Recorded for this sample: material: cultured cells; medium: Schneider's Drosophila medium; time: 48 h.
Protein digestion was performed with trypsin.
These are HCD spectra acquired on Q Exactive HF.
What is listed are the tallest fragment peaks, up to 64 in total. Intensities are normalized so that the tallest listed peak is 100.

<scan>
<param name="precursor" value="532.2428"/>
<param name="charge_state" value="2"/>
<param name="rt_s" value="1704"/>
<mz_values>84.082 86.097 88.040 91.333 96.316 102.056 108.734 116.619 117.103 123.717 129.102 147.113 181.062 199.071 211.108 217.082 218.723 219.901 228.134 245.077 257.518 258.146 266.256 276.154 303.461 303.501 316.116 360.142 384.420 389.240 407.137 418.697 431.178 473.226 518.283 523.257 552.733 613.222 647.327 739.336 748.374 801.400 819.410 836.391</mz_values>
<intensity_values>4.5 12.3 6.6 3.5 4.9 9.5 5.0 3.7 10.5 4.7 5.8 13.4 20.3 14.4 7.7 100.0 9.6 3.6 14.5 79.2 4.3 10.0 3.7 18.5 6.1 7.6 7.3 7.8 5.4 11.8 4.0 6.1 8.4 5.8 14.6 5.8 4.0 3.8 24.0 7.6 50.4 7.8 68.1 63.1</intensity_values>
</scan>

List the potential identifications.
  DEATEEIEK - 99%

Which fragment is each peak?
84.08	K-NH3 immonium
86.10	L/I immonium
88.04	a1
102.06	E immonium
129.10	y1-H2O
147.11	y1
217.08	a2
245.08	b2
258.15	y2-H2O
276.15	y2
316.12	b3
360.14	internal TEE
389.24	y3
431.18	internal EATE
473.23	internal TEEI
518.28	y4
647.33	y5
748.37	y6
801.40	y7-H2O
819.41	y7

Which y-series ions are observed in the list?
y1, y2, y3, y4, y5, y6 and y7.

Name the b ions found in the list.
b2 and b3.